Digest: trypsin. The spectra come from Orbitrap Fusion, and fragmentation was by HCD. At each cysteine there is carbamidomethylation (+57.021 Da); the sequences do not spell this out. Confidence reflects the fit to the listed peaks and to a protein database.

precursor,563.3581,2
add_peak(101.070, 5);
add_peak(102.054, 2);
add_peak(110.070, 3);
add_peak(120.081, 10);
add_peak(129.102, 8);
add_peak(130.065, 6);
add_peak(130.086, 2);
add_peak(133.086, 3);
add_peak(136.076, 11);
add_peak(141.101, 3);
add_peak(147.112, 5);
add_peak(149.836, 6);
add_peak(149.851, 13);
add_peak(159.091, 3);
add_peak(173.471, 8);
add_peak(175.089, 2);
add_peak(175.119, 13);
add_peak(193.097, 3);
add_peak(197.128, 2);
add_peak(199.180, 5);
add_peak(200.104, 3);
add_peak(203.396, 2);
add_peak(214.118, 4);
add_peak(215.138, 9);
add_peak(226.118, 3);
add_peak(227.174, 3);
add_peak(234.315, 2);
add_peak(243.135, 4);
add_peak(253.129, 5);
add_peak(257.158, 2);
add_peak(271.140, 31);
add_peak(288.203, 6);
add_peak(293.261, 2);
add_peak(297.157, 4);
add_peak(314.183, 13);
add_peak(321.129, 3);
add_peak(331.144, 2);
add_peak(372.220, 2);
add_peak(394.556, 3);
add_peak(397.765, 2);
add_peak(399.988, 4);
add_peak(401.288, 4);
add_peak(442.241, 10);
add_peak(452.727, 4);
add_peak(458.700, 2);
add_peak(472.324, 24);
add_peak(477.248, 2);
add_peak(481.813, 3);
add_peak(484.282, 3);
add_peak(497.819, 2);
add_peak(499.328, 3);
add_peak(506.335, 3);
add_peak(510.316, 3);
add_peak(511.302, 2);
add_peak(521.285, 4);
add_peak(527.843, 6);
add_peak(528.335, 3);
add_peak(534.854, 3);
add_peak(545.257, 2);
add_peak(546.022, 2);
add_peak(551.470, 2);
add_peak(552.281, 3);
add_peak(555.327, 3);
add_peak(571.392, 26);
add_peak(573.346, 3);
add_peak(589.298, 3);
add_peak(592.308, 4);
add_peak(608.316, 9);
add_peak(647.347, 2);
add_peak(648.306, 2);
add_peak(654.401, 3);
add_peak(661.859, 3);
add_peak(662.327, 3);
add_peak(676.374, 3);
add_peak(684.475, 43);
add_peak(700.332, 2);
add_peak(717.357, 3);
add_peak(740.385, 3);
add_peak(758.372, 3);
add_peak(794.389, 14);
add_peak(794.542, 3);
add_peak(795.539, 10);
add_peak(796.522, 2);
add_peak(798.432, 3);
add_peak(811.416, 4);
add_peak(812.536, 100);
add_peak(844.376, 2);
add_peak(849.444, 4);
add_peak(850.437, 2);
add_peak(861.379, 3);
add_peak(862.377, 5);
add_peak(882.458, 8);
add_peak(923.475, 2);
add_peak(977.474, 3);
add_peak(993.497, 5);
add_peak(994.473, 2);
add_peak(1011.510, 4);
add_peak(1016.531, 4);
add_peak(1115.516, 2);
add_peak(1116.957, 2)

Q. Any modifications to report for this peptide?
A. Yes, the peptide is modified: a diglycine remnant of ubiquitin on K2.

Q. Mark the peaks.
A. 175.119 is y1 +R; 288.203 is y2 +L; 401.288 is y3 +L; 472.324 is y4 +A; 571.392 is y5 +V; 684.475 is y6 +L; 812.536 is y7 +Q; 527.843 is y8++ +K(+114.04); 314.183 is b2 +AK(+114.04); 442.241 is b3 +Q; 555.327 is b4 +L; 297.157 is b2-NH3; 199.180 is internal LL-CO; 227.174 is internal LL; 101.070 is immonium Q

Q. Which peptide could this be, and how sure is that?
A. AK(+114.04)QLVALLR, probability 99%

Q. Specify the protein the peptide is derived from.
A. Epsin-1 (Epn1, Q80VP1), residues 127 to 135.